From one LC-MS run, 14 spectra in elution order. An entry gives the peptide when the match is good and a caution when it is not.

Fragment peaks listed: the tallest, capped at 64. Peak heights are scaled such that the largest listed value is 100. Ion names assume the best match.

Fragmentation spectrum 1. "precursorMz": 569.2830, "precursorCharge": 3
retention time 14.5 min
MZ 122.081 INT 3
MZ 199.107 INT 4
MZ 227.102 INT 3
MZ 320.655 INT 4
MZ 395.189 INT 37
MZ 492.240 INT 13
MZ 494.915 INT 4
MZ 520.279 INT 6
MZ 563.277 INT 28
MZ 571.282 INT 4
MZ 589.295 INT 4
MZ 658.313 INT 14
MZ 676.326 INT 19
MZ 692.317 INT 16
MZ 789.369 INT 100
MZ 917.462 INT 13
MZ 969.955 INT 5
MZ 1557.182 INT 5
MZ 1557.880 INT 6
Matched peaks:
mz,ion
492.24,y4
563.28,y5 +A
692.32,y6 +E
789.37,y7 +P
395.19,y7++
589.30,b6
676.33,b7 +S
917.46,b9 +LQ
199.11,b2-NH3
571.28,b6-H2O
658.31,b7-H2O
227.10,internal-PE
Suggested sequence: KSASQSSLQPEASTER
Match confidence: 0.90
Other candidates: none
Monoisotopic mass: 1704.8279 Da
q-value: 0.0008

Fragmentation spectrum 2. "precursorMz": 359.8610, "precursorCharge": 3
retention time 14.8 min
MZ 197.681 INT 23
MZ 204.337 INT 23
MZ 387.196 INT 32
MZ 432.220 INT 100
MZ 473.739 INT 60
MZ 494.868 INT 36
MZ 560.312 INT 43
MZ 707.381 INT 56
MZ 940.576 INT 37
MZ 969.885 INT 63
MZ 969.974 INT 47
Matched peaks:
mz,ion
432.22,y3 +EQR
560.31,y4 +K
707.38,y5 +F
473.74,y7-H2O++
Suggested sequence: IQEFKEQR
Match confidence: 0.90
Other candidates: none
Monoisotopic mass: 1076.5615 Da
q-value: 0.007
Source protein: DUF4200 domain-containing protein (SS50377_16570, V6LG52)

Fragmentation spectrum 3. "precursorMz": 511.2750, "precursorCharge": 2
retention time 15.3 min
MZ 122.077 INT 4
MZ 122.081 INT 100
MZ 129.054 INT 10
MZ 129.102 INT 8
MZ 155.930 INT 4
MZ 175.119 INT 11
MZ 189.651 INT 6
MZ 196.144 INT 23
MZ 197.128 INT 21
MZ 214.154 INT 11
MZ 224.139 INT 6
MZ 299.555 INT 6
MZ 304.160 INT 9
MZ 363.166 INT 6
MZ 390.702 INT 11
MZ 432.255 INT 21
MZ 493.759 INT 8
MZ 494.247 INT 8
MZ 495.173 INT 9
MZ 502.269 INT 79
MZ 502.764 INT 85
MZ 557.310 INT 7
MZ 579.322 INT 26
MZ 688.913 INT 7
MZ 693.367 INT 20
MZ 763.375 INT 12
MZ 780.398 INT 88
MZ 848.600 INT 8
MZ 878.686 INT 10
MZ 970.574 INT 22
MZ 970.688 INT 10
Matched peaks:
mz,ion
175.12,y1 +R
304.16,y2 +E
432.26,y3 +K
579.32,y4 +F
693.37,y5 +N
780.40,y6 +S
390.70,y6++
763.38,y6-NH3
224.14,b2-H2O
214.15,a2
502.27,prec-H2O++
502.76,prec-NH3++
Suggested sequence: QLSNFKER
Match confidence: 0.99
Other candidates: none
Monoisotopic mass: 1020.5352 Da
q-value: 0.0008
Source protein: non-specific serine/threonine protein kinase (SS50377_11573, V6LX00)

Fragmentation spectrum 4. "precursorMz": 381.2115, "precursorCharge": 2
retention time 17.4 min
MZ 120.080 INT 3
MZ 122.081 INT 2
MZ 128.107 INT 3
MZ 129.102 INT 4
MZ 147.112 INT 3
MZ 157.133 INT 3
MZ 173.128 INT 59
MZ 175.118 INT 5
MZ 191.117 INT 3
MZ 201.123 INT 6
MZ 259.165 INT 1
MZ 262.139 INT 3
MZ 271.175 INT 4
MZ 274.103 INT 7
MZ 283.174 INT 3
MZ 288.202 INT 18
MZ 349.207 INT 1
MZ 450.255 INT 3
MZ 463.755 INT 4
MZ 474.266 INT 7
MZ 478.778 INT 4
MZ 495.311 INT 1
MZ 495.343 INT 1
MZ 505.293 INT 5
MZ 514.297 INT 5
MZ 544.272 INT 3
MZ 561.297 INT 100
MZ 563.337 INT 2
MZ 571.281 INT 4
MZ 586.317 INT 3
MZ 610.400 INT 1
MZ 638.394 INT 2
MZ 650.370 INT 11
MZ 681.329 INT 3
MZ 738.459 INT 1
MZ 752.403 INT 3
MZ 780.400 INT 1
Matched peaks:
mz,ion
175.12,y1 +R
288.20,y2 +L
474.27,y4 +GE
561.30,y5 +S
201.12,b2 +SI
271.18,y2-NH3
544.27,y5-NH3
173.13,a2
274.10,internal-SGE
Suggested sequence: SISGELR
Match confidence: 0.90
Other candidates: none
Monoisotopic mass: 760.4079 Da
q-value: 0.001

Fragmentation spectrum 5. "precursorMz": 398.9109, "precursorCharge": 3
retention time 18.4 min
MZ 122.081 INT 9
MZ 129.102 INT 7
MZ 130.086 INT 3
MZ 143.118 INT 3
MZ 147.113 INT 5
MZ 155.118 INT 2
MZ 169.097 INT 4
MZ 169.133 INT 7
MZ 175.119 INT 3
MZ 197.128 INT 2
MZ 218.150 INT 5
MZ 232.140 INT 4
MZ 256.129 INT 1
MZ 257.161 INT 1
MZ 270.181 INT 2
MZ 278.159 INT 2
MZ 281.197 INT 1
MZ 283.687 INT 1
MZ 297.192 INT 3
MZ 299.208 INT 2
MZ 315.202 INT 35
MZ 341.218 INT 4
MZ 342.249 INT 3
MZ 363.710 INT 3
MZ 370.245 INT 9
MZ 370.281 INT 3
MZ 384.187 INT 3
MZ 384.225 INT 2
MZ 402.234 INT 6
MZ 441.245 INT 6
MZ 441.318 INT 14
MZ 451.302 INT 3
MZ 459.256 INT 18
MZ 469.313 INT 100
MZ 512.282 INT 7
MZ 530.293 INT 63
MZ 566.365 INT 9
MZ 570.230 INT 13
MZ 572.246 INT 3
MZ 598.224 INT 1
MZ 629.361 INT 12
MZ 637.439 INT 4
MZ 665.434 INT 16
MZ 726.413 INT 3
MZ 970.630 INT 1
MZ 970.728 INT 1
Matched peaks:
mz,ion
147.11,y1 +K
218.15,y2 +A
315.20,y3 +P
402.23,y4 +S
459.26,y5 +G
530.29,y6 +A
629.36,y7 +V
726.41,y8 +P
363.71,y8++
299.21,b3 +KGL
469.31,b5 +VA
566.37,b6 +P
283.69,b6++
665.43,b7 +V
129.10,y1-H2O
130.09,y1-NH3
297.19,y3-H2O
384.23,y4-H2O
441.25,y5-H2O
512.28,y6-H2O
169.10,b2-NH3
281.20,b3-H2O
451.30,b5-H2O
441.32,a5
637.44,a7
169.13,internal-PV-CO
197.13,internal-PV
256.13,internal-SPA
270.18,internal-GLV
341.22,internal-GLVA
Suggested sequence: KGLVAPVAGSPAK
Match confidence: 0.98
Other candidates: none
Monoisotopic mass: 1193.7132 Da
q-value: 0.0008
Source protein: Protein disulfide isomerase (SS50377_10134, V6LY76)

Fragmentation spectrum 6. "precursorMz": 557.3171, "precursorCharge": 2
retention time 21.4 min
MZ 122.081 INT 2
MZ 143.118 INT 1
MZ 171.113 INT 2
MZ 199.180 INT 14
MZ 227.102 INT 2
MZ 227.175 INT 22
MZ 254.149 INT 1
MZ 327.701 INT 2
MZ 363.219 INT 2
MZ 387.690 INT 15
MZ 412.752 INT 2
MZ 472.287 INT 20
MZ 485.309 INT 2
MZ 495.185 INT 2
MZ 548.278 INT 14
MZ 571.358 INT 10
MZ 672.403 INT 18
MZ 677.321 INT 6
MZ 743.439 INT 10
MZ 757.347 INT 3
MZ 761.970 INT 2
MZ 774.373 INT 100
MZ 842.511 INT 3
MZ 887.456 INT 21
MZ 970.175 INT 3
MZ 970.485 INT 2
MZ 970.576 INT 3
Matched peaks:
mz,ion
548.28,y5
677.32,y6 +E
774.37,y7 +P
387.69,y7++
887.46,y8 +I
227.18,b2 +II
757.35,y7-NH3
199.18,a2
227.10,internal-PE
Suggested sequence: IIIPEGTSQR
Match confidence: 0.90
Other candidates: none
Monoisotopic mass: 1112.6190 Da
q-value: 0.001
Source protein: Uncharacterized protein (SS50377_12657, V6LTV6)

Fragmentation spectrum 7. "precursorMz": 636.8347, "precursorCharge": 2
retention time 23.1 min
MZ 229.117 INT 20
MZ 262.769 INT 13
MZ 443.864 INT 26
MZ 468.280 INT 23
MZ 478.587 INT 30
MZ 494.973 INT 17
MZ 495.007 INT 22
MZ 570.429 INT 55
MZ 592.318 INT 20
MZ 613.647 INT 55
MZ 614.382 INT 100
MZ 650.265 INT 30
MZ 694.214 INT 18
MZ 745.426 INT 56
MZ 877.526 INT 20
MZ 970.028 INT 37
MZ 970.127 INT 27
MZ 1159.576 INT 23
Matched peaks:
mz,ion
614.38,y6
745.43,y7 +M
1159.58,y11
229.12,b2 +ID
468.28,internal-PLSAV
Suggested sequence: IDNGQMPLSAVK
Match confidence: 0.90
Other candidates: none
Monoisotopic mass: 1271.6544 Da
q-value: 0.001
Source protein: non-specific serine/threonine protein kinase (SS50377_16013, V6LI15)

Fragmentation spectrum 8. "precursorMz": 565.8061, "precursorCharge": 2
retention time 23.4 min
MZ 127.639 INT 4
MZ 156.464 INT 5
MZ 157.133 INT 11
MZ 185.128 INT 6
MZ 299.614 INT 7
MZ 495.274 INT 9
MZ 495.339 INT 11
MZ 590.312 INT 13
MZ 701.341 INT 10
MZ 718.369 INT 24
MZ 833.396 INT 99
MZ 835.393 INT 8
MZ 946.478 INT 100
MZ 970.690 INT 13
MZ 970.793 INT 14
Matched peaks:
mz,ion
590.31,y5
718.37,y6 +Q
833.40,y7 +D
946.48,y8 +I
185.13,b2 +AI
701.34,y6-NH3
157.13,a2
Suggested sequence: AIIDQLENSK
Match confidence: 0.90
Other candidates: none
Monoisotopic mass: 1129.5979 Da
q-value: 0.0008
Source protein: Uncharacterized protein (SS50377_12436, V6LS96)

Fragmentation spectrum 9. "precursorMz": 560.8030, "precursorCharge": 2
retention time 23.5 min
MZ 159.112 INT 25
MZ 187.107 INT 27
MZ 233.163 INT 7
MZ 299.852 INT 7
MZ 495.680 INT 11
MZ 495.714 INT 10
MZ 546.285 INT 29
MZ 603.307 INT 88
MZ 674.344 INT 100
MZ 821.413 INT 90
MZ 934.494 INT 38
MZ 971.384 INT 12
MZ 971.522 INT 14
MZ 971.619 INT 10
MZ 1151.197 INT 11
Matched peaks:
mz,ion
546.29,y6
603.31,y7 +G
674.34,y8 +A
821.41,y9 +F
934.49,y10 +L
187.11,b2 +SV
159.11,a2
Suggested sequence: SVLFAGPSGTGK
Match confidence: 0.90
Other candidates: none
Monoisotopic mass: 1119.5924 Da
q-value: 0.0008
Source protein: RuvB-like helicase (SS50377_10290, V6LXT6)

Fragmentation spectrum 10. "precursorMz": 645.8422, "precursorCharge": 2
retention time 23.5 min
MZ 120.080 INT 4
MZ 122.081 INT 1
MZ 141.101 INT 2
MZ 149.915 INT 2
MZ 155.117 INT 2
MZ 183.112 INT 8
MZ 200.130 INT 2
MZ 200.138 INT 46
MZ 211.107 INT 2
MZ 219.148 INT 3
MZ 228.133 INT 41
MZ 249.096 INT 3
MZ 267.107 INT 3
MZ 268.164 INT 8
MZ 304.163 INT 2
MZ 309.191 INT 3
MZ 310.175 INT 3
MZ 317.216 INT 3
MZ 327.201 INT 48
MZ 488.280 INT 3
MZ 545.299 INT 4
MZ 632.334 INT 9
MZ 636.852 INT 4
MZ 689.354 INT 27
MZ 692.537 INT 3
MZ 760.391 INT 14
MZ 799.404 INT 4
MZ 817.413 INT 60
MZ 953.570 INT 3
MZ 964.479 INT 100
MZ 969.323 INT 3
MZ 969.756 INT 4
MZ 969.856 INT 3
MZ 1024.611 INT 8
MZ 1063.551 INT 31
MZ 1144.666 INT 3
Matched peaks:
mz,ion
317.22,y3 +AVK
488.28,y5 +GN
545.30,y6 +G
632.33,y7 +S
689.35,y8 +G
760.39,y9 +A
817.41,y10 +G
964.48,y11 +F
1063.55,y12 +V
228.13,b2 +NL
327.20,b3 +V
799.40,y10-H2O
211.11,b2-NH3
309.19,b3-H2O
310.18,b3-NH3
200.14,a2
304.16,internal-VFG
120.08,imm(F)
Suggested sequence: NLVFGAGSGGNAVK
Match confidence: 0.99
Other candidates: none
Monoisotopic mass: 1289.6728 Da
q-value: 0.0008
Source protein: WD domain, G-beta repeat-containing protein (SS50377_15792, V6LIJ3)

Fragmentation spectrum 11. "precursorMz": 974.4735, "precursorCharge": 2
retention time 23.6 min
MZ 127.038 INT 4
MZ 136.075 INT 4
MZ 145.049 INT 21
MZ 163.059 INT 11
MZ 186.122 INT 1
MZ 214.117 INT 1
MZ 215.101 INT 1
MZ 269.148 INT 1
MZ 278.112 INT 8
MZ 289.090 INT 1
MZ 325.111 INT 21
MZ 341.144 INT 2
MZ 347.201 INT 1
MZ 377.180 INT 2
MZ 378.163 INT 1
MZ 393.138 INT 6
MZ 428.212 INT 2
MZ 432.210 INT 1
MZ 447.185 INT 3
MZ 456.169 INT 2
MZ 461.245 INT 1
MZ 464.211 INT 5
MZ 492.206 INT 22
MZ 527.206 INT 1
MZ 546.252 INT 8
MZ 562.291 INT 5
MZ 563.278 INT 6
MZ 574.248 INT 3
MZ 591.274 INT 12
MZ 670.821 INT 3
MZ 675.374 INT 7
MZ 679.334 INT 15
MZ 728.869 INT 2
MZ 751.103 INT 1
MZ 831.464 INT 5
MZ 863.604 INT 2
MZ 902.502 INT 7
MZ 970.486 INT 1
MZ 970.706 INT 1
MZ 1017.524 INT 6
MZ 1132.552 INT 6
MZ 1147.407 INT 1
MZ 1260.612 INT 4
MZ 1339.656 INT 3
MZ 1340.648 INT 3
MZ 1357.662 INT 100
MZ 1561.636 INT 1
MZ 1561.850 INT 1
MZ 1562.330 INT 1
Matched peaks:
mz,ion
347.20,y3 +TAR
461.25,y4 +N
562.29,y5 +T
675.37,y6 +I
831.46,y8 +GV
902.50,y9 +A
1017.52,y10 +D
1132.55,y11 +D
1260.61,y12 +Q
1357.66,y13 +P
679.33,y13++
728.87,y14++ +V
215.10,b2 +VD
378.16,b3 +Y
492.21,b4 +N
591.27,b5 +V
1339.66,y13-H2O
1340.65,y13-NH3
670.82,y13-NH3++
574.25,b5-NH3
464.21,a4
563.28,a5
186.12,internal-NV-CO
214.12,internal-NV
278.11,internal-YN
341.14,internal-PQD
377.18,internal-YNV
393.14,internal-DYN
456.17,internal-PQDD
527.21,internal-PQDDA
136.08,imm(Y)
Suggested sequence: VDYNVPQDDAGVITNTAR
Match confidence: 0.99
Other candidates: none
Monoisotopic mass: 1946.9334 Da
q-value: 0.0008
Source protein: Phosphoglycerate kinase (SS50377_11033, V6LVR5)

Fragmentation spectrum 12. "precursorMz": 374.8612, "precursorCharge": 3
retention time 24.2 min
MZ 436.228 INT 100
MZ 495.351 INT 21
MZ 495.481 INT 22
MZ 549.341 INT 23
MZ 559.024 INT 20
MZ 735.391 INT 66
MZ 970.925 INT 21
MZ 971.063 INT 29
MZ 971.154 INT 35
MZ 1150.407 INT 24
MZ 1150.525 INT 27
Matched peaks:
mz,ion
436.23,y4
735.39,y6 +WI
Suggested sequence: DGSKWIGGFR
Match confidence: 0.60
Other candidates: other [0.40]

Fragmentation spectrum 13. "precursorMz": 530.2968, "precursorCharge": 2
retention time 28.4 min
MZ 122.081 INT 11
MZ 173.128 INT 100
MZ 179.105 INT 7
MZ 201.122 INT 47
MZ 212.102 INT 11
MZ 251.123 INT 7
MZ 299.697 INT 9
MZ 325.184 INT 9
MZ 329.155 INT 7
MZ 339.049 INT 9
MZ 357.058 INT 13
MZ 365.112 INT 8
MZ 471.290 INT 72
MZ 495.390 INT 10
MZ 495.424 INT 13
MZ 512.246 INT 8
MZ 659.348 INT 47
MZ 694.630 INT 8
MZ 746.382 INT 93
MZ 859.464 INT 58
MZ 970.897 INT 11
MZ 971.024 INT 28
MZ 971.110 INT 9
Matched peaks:
mz,ion
471.29,y4
659.35,y6 +GM
746.38,y7 +S
859.46,y8 +L
201.12,b2 +SL
173.13,a2
212.10,internal-PN
325.18,internal-PNL
Suggested sequence: SLLSGMPNLK
Match confidence: 0.90
Other candidates: none
Monoisotopic mass: 1058.5794 Da
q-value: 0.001
Source protein: Adaptin (SS50377_13753, V6LR53)

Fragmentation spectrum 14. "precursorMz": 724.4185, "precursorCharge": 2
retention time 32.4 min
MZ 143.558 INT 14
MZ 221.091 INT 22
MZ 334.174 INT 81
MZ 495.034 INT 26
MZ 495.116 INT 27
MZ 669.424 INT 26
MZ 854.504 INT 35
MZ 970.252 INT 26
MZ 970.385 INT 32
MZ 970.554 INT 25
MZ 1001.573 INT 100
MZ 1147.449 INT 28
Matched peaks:
mz,ion
669.42,y7
854.50,y9 +NA
1001.57,y10 +F
221.09,b2 +YG
334.17,b3 +L
Suggested sequence: YGLIFNAGPVVAVK
Match confidence: 0.90
Other candidates: none
Monoisotopic mass: 1446.8235 Da
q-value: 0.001
Source protein: Nop domain-containing protein (SS50377_11171, V6LVD8)

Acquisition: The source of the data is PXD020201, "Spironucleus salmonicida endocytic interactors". Origin (species): Spironucleus salmonicida. Native anti-HA co-immunoprecipitation from wild-type and HA-CHC transgenic S. salmonicida trophozoites without cross-linking; SDS-PAGE, Instant blue staining, in-gel trypsin digestion; label-free LC-MS/MS on Orbitrap Fusion Lumos; Scaffold spectral-count filtering. Sample details: extract: native anti-HA co-immunoprecipitation eluate. Cleavage enzyme: trypsin. The mass spectrometer was Orbitrap Fusion Lumos.